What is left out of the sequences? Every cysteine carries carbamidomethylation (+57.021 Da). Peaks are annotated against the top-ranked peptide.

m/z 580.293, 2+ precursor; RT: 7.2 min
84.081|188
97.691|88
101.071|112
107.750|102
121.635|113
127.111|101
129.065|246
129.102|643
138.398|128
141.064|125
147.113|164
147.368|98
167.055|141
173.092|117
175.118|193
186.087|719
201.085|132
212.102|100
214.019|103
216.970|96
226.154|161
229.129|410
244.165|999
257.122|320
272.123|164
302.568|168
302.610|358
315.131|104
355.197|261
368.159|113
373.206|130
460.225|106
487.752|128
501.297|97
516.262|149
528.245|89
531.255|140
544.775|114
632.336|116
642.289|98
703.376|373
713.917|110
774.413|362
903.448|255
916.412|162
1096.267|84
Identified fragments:
m/z 147.113: y1+
m/z 244.165: y2+
m/z 373.206: y3+
m/z 501.297: y4+
m/z 632.336: y5+
m/z 703.376: y6+
m/z 774.413: y7+
m/z 903.448: y8+
m/z 487.752: y9++
m/z 516.262: y10++
m/z 544.775: y11++
m/z 129.065: b2+
m/z 186.087: b3+
m/z 257.122: b4+
m/z 528.245: b7+
m/z 916.412: b10+
m/z 129.102: y1-H2O+
m/z 226.154: y2-H2O+
m/z 355.197: y3-H2O+
m/z 368.159: b5-H2O+
m/z 101.071: a2+
m/z 229.129: a4+
m/z 173.092: internal-AE-CO
m/z 201.085: internal-AE
m/z 272.123: internal-AEA
m/z 84.081: Imm-K-NH3
Best match: AGGAEAAMKEPK 99%
Modifications: none | Molecular formula: C48H82N14O17S | Calculated mass: 1158.5703 Da | Share of listed intensity explained: 72% | Bond coverage: 11 of 11 | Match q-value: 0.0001 | Taxon: Aspergillus brasiliensis

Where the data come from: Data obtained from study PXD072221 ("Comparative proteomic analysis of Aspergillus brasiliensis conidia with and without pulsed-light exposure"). The sample derives from Aspergillus brasiliensis CBS 101740. Sample conditions: strain: CBS 101740; material: conidia; treatment: untreated control; dose: 0 J/cm2. Proteins were proteolysed with trypsin. Run on Q Exactive HF.